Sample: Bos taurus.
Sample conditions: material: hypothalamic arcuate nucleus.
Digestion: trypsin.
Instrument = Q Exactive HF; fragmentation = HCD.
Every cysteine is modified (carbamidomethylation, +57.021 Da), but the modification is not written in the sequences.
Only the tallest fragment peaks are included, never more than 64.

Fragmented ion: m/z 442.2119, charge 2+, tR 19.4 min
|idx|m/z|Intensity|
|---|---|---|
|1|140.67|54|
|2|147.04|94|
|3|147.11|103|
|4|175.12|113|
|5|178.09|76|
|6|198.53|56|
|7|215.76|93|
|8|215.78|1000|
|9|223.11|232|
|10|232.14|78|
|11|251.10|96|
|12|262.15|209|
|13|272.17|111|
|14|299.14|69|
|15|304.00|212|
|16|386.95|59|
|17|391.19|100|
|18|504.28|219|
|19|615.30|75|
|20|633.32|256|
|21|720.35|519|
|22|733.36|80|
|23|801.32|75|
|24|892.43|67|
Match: YSEIESR - 0.99
Calculated monoisotopic mass: 882.4083 Da
Bonds covered: 6 of 6
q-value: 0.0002
Precursor neutral mass: 882.409 Da
Residues the ladder does not order: none
What each peak is: 175.12 (y(1)) | 223.11 (a(2)) | 251.10 (b(2)) | 262.15 (y(2)) | 391.19 (y(3)) | 504.28 (y(4)) | 615.30 (y(5)-H2O) | 633.32 (y(5)) | 720.35 (y(6))